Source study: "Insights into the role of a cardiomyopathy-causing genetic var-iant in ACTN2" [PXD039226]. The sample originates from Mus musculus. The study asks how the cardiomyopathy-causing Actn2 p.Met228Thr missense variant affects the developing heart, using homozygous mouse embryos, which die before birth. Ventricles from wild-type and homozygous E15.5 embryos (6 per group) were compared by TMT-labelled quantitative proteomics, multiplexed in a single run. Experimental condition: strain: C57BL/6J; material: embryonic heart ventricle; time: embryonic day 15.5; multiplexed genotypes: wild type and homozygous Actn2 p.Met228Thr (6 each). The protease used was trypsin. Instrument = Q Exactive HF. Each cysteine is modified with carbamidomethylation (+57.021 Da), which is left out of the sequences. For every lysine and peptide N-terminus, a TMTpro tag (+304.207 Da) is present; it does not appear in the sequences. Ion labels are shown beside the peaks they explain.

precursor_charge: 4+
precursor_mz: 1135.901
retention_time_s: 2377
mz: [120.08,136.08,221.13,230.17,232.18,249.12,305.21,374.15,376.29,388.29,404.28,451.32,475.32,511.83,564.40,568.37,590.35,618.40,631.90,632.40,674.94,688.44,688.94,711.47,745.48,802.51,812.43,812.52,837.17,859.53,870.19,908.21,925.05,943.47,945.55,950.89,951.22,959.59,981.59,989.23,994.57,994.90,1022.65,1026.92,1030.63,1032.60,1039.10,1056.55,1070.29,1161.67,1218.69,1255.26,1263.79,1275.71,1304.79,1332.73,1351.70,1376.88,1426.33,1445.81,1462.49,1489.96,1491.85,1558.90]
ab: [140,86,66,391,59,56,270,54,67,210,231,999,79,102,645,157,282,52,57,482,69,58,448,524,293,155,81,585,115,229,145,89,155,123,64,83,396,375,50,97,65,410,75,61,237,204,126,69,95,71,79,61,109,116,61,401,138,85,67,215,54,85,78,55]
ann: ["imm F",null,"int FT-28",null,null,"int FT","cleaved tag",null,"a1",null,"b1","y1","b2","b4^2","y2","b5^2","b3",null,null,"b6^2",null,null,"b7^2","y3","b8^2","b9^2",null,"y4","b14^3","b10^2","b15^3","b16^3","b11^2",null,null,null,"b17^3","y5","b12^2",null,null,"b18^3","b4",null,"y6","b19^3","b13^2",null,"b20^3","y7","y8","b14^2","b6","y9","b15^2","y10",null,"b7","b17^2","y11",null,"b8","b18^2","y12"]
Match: VADKIQLINNMLDKVNEMIIGGGMAFTFLK (99%)
PTMs: only the fixed ones | Molecular formula: C181[13C]28H347N41[15N]8O54S3 | Theoretical neutral mass: 4539.5777 Da | Share of listed intensity explained: 84% | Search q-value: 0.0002 | Protein: Phosphoglycerate kinase 1 (Pgk1, P09411) | Position in protein: 217-246 | Taxon: Mus musculus | Order taken from the database: none